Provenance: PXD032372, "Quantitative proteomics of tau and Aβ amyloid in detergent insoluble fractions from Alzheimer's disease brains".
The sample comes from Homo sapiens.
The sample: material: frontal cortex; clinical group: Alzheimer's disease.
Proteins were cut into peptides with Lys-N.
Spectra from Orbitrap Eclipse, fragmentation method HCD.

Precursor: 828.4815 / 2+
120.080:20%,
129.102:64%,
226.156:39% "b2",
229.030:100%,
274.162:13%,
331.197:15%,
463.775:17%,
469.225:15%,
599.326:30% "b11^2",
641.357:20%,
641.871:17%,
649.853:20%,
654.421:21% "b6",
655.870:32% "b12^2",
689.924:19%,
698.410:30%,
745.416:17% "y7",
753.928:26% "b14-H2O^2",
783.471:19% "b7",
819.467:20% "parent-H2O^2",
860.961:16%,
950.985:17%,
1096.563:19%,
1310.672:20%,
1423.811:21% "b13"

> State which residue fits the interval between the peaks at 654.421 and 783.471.
The spacing of 129.050 matches glutamate (E), whose residue mass is 129.043.

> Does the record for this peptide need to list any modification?
No reportable modification.

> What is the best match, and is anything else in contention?
1. KPTTIIEKNGDILTL - 99%